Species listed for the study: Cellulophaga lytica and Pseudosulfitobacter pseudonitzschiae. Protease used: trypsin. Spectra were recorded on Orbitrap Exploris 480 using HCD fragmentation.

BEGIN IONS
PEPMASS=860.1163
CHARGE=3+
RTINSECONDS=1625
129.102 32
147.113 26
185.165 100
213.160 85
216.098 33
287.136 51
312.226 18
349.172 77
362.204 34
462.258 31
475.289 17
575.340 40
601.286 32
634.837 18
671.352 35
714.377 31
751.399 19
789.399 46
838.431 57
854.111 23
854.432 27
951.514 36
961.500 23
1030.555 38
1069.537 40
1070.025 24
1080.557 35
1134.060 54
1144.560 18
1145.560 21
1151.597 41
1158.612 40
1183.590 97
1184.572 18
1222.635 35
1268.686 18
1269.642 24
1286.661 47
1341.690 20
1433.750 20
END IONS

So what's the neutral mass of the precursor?
2577.327 Da, where the mass equals 3 times (m/z − 1.00728).

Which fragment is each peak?
147.113 -> y1 +K; 362.204 -> y3 +SQ; 475.289 -> y4 +I; 751.399 -> y6 +FE; 838.431 -> y7 +S; 951.514 -> y8 +L; 1080.557 -> y9 +E; 1151.597 -> y10 +A; 1222.635 -> y11 +A; 961.500 -> y17 2+; 1069.537 -> y19 2+ +SE; 1134.060 -> y20 2+ +E; 1183.590 -> y21 2+ +V; 789.399 -> y21 3+; 213.160 -> b2 +VI; 312.226 -> b3 +V; 714.377 -> b13 2+; 129.102 -> y1-H2O; 185.165 -> a2; 854.111 -> p-H2O 3+; 854.432 -> p-NH3 3+

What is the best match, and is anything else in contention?
1. VIVESEKVNDDKAAELSFEISQK (firm, 99%)
Apparently also in the isolation window: TNAFQQNNNILISDK/2 at m/z 860.44, with 216.098 -> b2; 287.136 -> b3; 349.172 -> y3; 462.258 -> y4; 575.340 -> y5; 1030.555 -> y9; 1158.612 -> y10; 1433.750 -> y12